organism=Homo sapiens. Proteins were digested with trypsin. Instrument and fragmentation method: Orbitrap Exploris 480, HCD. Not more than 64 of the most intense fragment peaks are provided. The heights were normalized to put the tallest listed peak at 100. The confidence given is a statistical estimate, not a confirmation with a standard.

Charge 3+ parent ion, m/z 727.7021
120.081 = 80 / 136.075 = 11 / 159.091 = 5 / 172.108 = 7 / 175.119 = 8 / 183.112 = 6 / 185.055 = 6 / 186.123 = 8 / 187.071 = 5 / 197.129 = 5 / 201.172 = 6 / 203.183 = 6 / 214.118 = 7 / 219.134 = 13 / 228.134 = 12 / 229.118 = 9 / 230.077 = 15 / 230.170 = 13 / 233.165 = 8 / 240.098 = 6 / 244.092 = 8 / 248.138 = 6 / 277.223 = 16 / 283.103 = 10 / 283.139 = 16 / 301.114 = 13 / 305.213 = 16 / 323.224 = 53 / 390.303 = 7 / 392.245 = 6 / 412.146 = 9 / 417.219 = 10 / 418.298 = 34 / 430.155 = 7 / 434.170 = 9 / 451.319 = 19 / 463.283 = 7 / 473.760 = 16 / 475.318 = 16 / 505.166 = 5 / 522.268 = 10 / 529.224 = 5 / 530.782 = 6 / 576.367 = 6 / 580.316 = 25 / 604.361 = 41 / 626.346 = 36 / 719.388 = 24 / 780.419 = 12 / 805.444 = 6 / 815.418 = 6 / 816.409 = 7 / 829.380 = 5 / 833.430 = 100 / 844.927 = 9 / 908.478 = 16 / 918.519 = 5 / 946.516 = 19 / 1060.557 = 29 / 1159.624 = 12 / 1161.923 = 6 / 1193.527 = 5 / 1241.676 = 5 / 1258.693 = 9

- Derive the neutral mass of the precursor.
  2180.084 Da, calculated as (m/z − 1.00728) × 3.

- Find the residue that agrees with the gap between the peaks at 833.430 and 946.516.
  The residue matching the gap of 113.086 is leucine or isoleucine (L/I), residue mass 113.084.

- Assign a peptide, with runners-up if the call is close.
  (+304.21)-LGEDNINVVEGNEQFIS
Match confidence: 99%

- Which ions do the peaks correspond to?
  120.081: immonium F
186.123: internal NV-28
187.071: internal GE
214.118: internal NV
219.134: y2
228.134: internal NI
229.118: internal VE
230.077: internal DN
244.092: internal NE
283.103: internal EGN-18
301.114: internal EGN
305.213: whole tag
390.303: a1
418.298: b1
430.155: internal EGNE
475.318: b2
576.367: a3
604.361: b3
719.388: b4
815.418: b5-18
816.409: b5-17
833.430: b5
918.519: a6
946.516: b6
1060.557: b7
1159.624: b8
1241.676: b9-17
1258.693: b9